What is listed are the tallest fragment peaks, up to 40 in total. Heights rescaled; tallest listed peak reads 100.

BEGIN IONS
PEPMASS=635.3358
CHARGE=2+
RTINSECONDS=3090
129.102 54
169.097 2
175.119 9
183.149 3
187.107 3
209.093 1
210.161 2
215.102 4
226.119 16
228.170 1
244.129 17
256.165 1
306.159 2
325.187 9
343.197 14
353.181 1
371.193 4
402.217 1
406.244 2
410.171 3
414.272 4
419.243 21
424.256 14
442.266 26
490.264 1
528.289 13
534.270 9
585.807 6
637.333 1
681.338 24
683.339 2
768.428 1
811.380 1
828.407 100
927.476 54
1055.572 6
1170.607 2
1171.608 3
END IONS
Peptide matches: {"VDKVFFDLMR": "secure, 99%"}
Molecular formula: C59H92N14O15S
Precursor mass error: -1.3 ppm
Share of listed intensity explained: 79%
Order not fixed by the main ion series: none
Fragment matches: 828.407 [y6], 927.476 [y7], 442.266 [b4], 681.338 [y5], 419.243 [y3], 244.129 [int. DK], 424.256 [b4-H2O], 343.197 [b3], 528.289 [y8^2], 325.187 [b3-H2O], 175.119 [y1], 534.270 [y4], 585.807 [y9^2], 1055.572 [y8], 215.102 [b2], 414.272 [a4], 187.107 [a2], 410.171 [int. FFD], 1171.608 [y9 13C], 306.159 [y2], 1170.607 [y9], 228.170 [int. KV], 811.380 [y6-NH3], 490.264 [int. DKVF], 402.217 [y3-NH3]

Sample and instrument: Sample: Homo sapiens. Spectra were acquired by HCD fragmentation.